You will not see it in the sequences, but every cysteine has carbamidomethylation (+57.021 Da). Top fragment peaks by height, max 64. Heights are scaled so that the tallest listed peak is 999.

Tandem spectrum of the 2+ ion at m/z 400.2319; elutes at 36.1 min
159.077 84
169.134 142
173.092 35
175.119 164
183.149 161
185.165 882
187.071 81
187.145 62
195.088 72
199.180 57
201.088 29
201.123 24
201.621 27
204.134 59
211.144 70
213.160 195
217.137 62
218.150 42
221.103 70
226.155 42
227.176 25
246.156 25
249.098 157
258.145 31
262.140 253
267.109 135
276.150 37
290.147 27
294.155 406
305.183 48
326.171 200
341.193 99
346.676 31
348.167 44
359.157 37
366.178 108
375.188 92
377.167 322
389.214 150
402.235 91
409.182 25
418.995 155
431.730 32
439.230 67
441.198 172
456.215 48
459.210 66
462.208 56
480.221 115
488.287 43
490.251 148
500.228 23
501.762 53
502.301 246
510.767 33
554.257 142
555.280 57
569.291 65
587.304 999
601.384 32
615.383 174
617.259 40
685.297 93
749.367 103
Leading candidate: VIPIDDK, 99%
PTMs: none | Formula: C36H62N8O12 | Error: +0.7 ppm | Intensity explained: 51% | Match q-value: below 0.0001 | Precursor neutral mass: 798.449 Da
Marked peaks: [(262.140, "y2"), (377.167, "y3"), (490.251, "y4"), (587.304, "y5"), (294.155, "y5(2+)"), (213.160, "b2"), (359.157, "y3-H2O"), (569.291, "y5-H2O"), (185.165, "a2"), (183.149, "internal-IP-CO"), (211.144, "internal-IP"), (326.171, "internal-PID"), (441.198, "internal-PIDD")]
Probably mixed in: EHVNVGTIGHVDHGK (4+), giving y2 204.134, b2 267.109, y3 341.193, b3 366.178, b4 480.221, y7 749.367

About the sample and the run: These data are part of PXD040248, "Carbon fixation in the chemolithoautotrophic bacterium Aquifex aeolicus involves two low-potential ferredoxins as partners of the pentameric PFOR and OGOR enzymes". Taxonomy: Aquifex aeolicus. Conditions of this sample: strain: VF5; material: cells; medium: SME mineral medium with thiosulfate under H2/CO2; time: late exponential phase; extract: total protein extract (5% SDS), S-Trap digestion. The proteins had been digested by trypsin. The fragmentation method was HCD, and the measurements were made on Q Exactive.